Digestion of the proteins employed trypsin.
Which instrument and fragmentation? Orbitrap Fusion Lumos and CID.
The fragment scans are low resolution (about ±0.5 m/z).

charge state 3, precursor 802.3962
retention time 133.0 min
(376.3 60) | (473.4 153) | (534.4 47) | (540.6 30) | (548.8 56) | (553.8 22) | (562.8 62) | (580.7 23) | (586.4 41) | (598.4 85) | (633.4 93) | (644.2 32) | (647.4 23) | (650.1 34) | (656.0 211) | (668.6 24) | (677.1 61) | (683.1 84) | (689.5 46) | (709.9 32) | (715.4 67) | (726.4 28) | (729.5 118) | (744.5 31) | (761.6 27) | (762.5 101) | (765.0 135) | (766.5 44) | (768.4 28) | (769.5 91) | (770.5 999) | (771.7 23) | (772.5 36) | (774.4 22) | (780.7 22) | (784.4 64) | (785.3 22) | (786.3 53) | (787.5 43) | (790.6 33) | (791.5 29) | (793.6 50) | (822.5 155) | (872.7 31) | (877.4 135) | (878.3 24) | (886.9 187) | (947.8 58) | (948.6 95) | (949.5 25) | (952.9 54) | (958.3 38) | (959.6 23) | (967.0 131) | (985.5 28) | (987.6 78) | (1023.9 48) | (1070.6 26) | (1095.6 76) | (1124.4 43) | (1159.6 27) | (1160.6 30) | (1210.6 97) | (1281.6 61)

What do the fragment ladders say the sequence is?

The precursor at m/z 802.3962, charge 3+, has a neutral mass of 2404.167 Da.

y series from the C-terminal end, starting value H2O + H+ (19.018):
y1 376.3: +357.3 = K(+229.16)
y2 473.4: +97.1 = P
y3 633.4: +160.0 = C(+57.02)
y4 762.5: +129.1 = E
y5 877.4: +114.9 = D
y6 948.6: +71.2 = A
y7 1095.6: +147.0 = F
y8 1210.6: +115.0 = D
y9 1281.6: +71.0 = A
Last y -> MH+ (whole peptide): 1123.6 = a gap (residues unknown)

b-ion series, N-terminus onward, starting at 1.007 (a proton):
b? 586.4: +585.4 = a gap (residues unknown)
b? 772.5: +186.1 = W
b? 987.6: +215.1 = a gap that could be N + T, or Q + S

Between the cleavages of b 987.6 and y 1281.6, by the precursor mass: 137.0 = H

Partial sequence: {585.4}W{215.1}HADFADEC[Carbamidomethyl]PK[TMT6plex].

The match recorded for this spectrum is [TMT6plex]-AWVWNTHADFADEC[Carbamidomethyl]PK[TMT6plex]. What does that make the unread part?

585.4: [TMT6plex]-AWV, 585.348 by calculation
215.1: NT, 215.091 by calculation
Peptide mass: 2404.168 Da (calculated).

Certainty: 99%
Annotation:
376.3,y1
473.4,y2
586.4,b3
598.4,b8^2+
633.4,y3
656.0,b9^2+
709.9,y10^2+
729.5,b10^2+
762.5,y4
765.0,b11^2+
772.5,b4
822.5,b12^2+
877.4,y5
878.3,y5 iso1
886.9,b13^2+
948.6,y6
949.5,y6 iso1
967.0,b14^2+
987.6,b6
1095.6,y7
1210.6,y8
1281.6,y9